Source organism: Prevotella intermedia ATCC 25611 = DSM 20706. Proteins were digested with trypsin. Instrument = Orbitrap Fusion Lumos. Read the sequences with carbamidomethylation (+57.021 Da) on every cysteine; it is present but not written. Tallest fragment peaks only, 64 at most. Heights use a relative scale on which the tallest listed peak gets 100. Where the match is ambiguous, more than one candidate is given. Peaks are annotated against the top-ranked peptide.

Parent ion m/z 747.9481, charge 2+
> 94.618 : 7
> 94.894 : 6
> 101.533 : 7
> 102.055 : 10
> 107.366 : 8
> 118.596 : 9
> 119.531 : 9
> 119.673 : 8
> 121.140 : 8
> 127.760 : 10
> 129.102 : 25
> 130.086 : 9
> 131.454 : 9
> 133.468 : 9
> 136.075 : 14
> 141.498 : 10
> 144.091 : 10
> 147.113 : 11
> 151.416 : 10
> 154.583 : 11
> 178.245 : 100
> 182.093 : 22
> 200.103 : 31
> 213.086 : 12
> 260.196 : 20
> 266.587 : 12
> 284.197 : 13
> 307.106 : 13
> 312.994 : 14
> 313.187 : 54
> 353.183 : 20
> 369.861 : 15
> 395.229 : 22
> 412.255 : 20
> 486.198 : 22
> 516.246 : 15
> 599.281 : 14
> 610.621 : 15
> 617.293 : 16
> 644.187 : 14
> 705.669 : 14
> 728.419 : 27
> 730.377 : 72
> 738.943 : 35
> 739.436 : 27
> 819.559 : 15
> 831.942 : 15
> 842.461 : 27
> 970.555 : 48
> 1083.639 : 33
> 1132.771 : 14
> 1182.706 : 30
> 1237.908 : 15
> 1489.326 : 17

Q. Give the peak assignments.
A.
immonium E: 102.055
y1-H2O: 129.102
y1-NH3: 130.086
y1: 147.113
b2-H2O: 182.093
b2: 200.103
y2: 260.196
AIV internal: 284.197
b3: 313.187
b4-NH3: 395.229
b4: 412.255
y6: 728.419
parent-H2O²⁺: 738.943
parent-NH3²⁺: 739.436
y7: 842.461
y8: 970.555
y9: 1083.639
y10: 1182.706

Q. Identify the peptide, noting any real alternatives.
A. QAIVLKNPELELK
Match confidence: very strong

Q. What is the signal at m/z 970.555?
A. The ion y8 accounts for m/z 970.555: the last 8 residues (KNPELELK), charge 1+.

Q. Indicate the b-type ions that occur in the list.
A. b2, b3 and b4.

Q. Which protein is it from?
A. NigD-like protein (CTM62_06805, A0A2D3L795), residues 146 to 158; it is shared, with other genes numbering 4.